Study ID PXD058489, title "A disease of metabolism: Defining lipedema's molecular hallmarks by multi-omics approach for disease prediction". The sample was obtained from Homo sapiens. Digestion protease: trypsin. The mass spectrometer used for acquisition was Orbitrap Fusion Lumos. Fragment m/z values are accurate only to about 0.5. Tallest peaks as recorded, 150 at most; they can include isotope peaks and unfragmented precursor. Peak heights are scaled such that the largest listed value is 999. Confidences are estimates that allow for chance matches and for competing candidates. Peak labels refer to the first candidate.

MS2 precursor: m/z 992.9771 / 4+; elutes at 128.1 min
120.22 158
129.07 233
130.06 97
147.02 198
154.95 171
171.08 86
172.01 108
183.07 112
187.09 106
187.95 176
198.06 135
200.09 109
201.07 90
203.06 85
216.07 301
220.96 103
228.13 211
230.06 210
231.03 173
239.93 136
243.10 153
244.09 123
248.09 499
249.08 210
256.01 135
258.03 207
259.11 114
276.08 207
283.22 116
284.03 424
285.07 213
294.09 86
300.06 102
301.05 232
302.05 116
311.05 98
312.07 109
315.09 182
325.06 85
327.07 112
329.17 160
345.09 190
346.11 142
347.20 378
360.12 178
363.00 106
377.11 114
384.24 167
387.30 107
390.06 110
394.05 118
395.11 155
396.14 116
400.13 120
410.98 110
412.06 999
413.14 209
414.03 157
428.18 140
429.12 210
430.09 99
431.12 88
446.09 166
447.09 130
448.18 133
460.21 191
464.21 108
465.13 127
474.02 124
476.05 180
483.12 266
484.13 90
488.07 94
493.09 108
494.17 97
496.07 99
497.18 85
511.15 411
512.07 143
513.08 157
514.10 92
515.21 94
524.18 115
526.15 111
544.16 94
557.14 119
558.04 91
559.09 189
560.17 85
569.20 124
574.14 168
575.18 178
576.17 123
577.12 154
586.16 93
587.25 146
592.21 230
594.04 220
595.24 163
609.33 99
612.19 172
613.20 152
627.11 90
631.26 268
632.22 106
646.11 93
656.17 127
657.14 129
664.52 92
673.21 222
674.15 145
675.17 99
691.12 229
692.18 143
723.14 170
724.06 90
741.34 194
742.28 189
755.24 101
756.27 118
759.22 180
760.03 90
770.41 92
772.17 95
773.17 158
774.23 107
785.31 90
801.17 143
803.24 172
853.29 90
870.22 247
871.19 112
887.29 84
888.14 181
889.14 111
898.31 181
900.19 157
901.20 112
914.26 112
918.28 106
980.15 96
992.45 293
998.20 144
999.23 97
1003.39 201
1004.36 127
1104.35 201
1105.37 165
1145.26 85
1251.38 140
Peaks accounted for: 147.02: y1, 248.09: y2, 347.20: y3, 460.21: y4, 631.26: y6, 1003.39: y9, 216.07: b2, 464.21: b4, 592.21: b5, 129.07: y1-18, 329.17: y3-18, 741.34: y7-18, 198.06: b2-18, 345.09: b3-18, 575.18: b5-17, 632.22: y6 M+1, 1004.36: y9 M+1
Proposed sequence: NTFTQVVQGNEFQNIPGEQVTEEQFTDEQGNIVTK (confidence 90%)
Calculated mass: 3967.8712 Da
Cleavages seen: 9 of 34
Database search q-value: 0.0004
Protein match: Ankyrin-1 (ANK1, P16157)
Species: Homo sapiens
Observed mass: 3967.879 Da